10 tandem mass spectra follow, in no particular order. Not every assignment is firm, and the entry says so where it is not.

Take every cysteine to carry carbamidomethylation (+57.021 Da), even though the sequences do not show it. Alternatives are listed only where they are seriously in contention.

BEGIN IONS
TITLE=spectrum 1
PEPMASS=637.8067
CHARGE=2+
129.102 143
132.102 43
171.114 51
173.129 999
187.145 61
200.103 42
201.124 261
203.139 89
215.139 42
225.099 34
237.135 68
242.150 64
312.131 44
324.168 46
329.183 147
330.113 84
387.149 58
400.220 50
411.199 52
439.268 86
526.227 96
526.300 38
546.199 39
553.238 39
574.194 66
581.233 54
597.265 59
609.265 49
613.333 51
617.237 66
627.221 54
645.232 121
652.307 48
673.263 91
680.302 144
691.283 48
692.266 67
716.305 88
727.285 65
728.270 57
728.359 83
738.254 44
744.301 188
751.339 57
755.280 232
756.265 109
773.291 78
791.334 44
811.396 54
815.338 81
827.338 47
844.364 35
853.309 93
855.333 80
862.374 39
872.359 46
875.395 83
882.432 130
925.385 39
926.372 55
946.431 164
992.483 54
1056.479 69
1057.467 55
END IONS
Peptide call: SLQAM(ox)DSSHVAL
Reliability: 99%
Formula: C52H87N15O20S
Monoisotopic mass: 1273.5973 Da
Matched intensity: 44%
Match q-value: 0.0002
Protein's organism: Caenorhabditis elegans
Cleavage: one end was not made by the enzyme
Annotated peaks: y1 = 132.102, y2 = 203.139, y4 = 439.268, y5 = 526.300, y6 = 613.333, y7 = 728.359, y8 = 875.395, y9 = 946.431, b2 = 201.124, b3 = 329.183, b4 = 400.220, y8-CH4SO = 811.396, y9-CH4SO = 882.432, y10-H2O = 1056.479, y10-NH3 = 1057.467, a2 = 173.129, internal-SSH = 312.131, internal-SHV = 324.168, internal-SSHV = 411.199

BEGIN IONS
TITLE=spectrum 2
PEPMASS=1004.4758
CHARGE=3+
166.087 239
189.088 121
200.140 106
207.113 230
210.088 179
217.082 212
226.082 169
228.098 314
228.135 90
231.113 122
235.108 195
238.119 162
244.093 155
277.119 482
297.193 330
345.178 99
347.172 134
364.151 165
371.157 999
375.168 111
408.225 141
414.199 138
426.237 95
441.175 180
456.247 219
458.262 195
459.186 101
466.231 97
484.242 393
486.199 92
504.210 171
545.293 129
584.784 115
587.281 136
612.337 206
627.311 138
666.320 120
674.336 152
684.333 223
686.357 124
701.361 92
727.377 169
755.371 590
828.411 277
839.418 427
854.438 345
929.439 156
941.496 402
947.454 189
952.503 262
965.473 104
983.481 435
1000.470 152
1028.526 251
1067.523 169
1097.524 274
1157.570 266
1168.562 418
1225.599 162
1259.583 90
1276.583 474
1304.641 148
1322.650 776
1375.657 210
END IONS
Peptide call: GTSFEPAKEGGSGAVENAPSADIKTDLSEF
Reliability: 90%
Formula: C129H199N33O50
Monoisotopic mass: 3010.4044 Da
Matched intensity: 52%
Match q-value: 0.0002
Protein's organism: Caenorhabditis elegans
Cleavage: one end was not made by the enzyme
Annotated peaks: y1 = 166.087, y7 = 839.418, y8 = 952.503, y9 = 1067.523, y11 = 1225.599, y12 = 1322.650, y22^2 = 1097.524, b9 = 947.454, b14 = 1276.583, b15 = 1375.657, y2-H2O = 277.119, y3-H2O = 364.151, y12-H2O = 1304.641, b3-H2O = 228.098, b4-H2O = 375.168, b5-H2O = 504.210, b9-H2O = 929.439, internal-EGG-H2O = 226.082, internal-GAV = 228.135, internal-EGG = 244.093, internal-PAK = 297.193, internal-KTD = 345.178, internal-PSAD = 371.157, internal-AVEN = 414.199, internal-EPAK = 426.237, internal-DIKT = 458.262, internal-PSADI = 484.242, internal-PSADIK = 612.337

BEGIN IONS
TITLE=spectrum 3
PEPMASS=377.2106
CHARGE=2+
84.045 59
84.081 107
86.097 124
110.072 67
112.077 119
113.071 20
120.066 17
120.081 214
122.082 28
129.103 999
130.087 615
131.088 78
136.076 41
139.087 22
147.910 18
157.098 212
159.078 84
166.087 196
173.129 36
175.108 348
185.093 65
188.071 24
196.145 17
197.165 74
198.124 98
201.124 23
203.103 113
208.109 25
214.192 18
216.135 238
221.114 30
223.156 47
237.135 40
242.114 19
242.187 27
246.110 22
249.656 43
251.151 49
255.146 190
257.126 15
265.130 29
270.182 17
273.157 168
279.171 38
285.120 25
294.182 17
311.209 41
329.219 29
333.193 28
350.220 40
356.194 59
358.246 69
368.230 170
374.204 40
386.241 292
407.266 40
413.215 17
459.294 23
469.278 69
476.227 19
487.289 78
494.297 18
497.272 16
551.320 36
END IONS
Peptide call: TTGSKIF
Reliability: 90%
Formula: C34H56N8O11
Monoisotopic mass: 752.4069 Da
Matched intensity: 35%
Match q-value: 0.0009
Protein's organism: Caenorhabditis elegans
Cleavage: one end was not made by the enzyme
Annotated peaks: y1 = 166.087, y2 = 279.171, y3 = 407.266, y4 = 494.297, y5 = 551.320, b2 = 203.103, b2-H2O = 185.093, b3-H2O = 242.114, a2 = 175.108, internal-TGS = 246.110, internal-GSK-H2O = 255.146, internal-GSK = 273.157, internal-SKI-H2O = 311.209, internal-SKI = 329.219, internal-TGSK = 374.204, internal-GSKI = 386.241, K-NH3 immonium = 84.081, L/I immonium = 86.097, F immonium = 120.081

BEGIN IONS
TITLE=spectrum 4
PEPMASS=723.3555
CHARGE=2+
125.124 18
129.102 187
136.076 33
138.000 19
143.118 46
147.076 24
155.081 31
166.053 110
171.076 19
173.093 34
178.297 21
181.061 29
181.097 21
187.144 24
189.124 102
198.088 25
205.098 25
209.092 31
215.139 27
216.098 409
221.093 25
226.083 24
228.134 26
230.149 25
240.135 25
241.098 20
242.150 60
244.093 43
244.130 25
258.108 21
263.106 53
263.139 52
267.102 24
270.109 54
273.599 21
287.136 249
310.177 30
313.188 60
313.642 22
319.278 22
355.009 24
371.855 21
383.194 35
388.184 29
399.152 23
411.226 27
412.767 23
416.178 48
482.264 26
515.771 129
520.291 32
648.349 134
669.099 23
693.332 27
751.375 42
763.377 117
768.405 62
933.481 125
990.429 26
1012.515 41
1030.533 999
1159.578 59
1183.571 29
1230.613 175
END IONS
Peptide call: SQAEPGLDQTRPF
Reliability: 99%
Formula: C62H96N18O22
Monoisotopic mass: 1444.6947 Da
Matched intensity: 65%
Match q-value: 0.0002
Protein's organism: Caenorhabditis elegans
Cleavage: one end was not made by the enzyme
Annotated peaks: y2 = 263.139, y4 = 520.291, y5 = 648.349, y6 = 763.377, y8 = 933.481, y9 = 1030.533, y9^2 = 515.771, y10 = 1159.578, y11 = 1230.613, b2 = 216.098, b3 = 287.136, b4 = 416.178, b11 = 1183.571, y9-H2O = 1012.515, b2-H2O = 198.088, b3-NH3 = 270.109, b4-NH3 = 399.152, a4 = 388.184, internal-PG = 155.081, internal-DQ = 244.093, internal-PGLD = 383.194

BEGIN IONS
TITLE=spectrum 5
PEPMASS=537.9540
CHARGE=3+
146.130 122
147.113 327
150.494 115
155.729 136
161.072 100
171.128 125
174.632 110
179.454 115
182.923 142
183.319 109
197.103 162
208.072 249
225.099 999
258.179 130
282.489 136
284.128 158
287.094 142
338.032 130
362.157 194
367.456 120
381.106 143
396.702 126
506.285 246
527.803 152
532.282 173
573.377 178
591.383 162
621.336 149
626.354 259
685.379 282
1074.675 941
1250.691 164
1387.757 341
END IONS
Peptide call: SHHSESEVKKTSKK
Reliability: 85%
Formula: C67H114N22O24
Monoisotopic mass: 1610.8376 Da
Matched intensity: 44%
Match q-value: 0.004
Protein's organism: Caenorhabditis elegans
Cleavage: one end was not made by the enzyme
Annotated peaks: y1 = 147.113, y5 = 591.383, y11 = 1250.691, y12 = 1387.757, b2 = 225.099, b3 = 362.157, y2-NH3 = 258.179, y5-H2O = 573.377, y12-H2O^2 = 685.379, a2 = 197.103, precursor-NH3^3 = 532.282

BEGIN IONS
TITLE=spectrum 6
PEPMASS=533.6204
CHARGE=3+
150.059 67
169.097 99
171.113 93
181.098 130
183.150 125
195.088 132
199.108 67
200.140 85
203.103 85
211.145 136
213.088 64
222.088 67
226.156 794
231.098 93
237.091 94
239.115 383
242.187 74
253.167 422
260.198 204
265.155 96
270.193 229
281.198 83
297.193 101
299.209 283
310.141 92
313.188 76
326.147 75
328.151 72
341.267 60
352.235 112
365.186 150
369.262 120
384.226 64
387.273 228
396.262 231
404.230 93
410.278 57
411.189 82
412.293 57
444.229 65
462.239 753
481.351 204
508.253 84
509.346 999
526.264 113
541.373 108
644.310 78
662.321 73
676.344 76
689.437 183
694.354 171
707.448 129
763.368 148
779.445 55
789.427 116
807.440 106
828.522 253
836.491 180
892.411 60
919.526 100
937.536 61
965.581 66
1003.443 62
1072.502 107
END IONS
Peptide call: KGIPLPTETEAPKSM
Reliability: 99%
Formula: C70H119N17O23S
Monoisotopic mass: 1597.8385 Da
Matched intensity: 46%
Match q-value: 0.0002
Protein's organism: Caenorhabditis elegans
Cleavage: one end was not made by the enzyme
Annotated peaks: y1 = 150.059, y2 = 237.091, y3 = 365.186, y4 = 462.239, y6 = 662.321, y7 = 763.368, y8 = 892.411, b3 = 299.209, b4 = 396.262, b5 = 509.346, b7 = 707.448, b8 = 836.491, b9 = 937.536, y4-H2O = 444.229, y6-H2O = 644.310, y10-H2O = 1072.502, b2-NH3 = 169.097, b3-H2O = 281.198, b7-H2O = 689.437, b9-H2O = 919.526, a5 = 481.351, internal-APK = 297.193, internal-PTE-H2O = 310.141, internal-PKS = 313.188, internal-PTE = 328.151, internal-APKS = 384.226

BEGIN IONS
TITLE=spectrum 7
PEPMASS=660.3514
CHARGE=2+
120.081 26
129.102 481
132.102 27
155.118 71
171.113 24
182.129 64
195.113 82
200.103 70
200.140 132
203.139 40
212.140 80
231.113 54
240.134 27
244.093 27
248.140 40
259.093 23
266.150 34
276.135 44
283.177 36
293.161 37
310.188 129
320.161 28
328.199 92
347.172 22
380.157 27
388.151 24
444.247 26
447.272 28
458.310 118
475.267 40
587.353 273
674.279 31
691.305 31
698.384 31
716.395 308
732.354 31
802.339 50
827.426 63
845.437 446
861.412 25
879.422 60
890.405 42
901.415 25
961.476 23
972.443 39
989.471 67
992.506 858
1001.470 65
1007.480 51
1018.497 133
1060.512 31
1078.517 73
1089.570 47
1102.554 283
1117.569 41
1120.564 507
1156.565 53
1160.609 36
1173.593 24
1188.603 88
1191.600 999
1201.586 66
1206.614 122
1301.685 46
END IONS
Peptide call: no confident match

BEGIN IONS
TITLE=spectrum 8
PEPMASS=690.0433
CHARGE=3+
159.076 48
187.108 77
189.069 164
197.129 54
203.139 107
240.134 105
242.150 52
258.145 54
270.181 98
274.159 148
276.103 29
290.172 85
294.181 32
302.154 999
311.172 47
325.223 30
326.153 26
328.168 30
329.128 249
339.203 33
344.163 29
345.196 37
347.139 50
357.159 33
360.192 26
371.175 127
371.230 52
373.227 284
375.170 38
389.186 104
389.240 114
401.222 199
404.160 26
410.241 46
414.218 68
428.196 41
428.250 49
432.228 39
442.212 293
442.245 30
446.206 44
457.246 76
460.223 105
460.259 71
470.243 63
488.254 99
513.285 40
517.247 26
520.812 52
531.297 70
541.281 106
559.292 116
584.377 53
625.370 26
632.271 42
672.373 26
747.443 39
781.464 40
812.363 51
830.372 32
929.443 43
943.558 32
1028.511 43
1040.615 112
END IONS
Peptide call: DKCIDPTVVPPVYPVKQL
Reliability: 90%
Formula: C95H154N22O27S
Monoisotopic mass: 2067.1074 Da
Matched intensity: 12%
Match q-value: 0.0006
Cleavage: one end was not made by the enzyme
Annotated peaks: y5 = 584.377, y6 = 747.443, y8 = 943.558, y9 = 1040.615, y9^2 = 520.812, b3 = 404.160, b4 = 517.247, b5 = 632.271, b7 = 830.372, b8 = 929.443, b9 = 1028.511, y2-H2O = 242.150, y3-NH3 = 371.230, b7-H2O = 812.363

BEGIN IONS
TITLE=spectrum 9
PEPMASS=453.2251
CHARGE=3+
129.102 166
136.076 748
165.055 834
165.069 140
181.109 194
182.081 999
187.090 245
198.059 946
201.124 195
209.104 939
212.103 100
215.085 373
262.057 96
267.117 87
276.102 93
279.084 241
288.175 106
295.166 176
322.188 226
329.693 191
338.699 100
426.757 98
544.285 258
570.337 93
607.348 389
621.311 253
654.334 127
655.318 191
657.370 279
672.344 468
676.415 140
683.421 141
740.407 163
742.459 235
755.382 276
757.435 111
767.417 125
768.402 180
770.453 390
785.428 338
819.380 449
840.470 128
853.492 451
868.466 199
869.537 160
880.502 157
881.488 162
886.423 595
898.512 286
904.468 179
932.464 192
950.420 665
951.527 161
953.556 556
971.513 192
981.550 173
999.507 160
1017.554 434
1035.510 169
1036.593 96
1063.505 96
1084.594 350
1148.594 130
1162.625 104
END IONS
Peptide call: MM(ox)QSGRKDILY
Reliability: 80%
Competing matches: M(ox)MQSGRKDILY (prob. 20%)
Positional isomers that this scan does not fully resolve.
Annotated peaks (best match): y1 = 182.081, y2 = 295.166, y8 = 951.527, b2 = 279.084, b8 = 950.420, b9 = 1063.505, y10-CH4SO = 1162.625, b2-CH4SO = 215.085, b8-CH4SO = 886.423, b9-CH4SO = 999.507, a9 = 1035.510, Y immonium = 136.076

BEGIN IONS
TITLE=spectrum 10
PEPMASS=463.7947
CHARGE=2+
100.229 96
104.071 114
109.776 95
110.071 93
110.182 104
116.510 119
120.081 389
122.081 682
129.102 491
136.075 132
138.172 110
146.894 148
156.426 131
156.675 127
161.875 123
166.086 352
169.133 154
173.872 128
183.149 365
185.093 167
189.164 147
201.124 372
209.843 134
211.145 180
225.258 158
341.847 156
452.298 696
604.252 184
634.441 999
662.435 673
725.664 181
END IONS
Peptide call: RVPVPIVF
Reliability: 75%
Annotated peaks: y1 = 166.086, b4 = 452.298, b6 = 662.435, a6 = 634.441, F immonium = 120.081

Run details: The sample under study is from Caenorhabditis elegans. The protein sample was treated with chymotrypsin for digestion.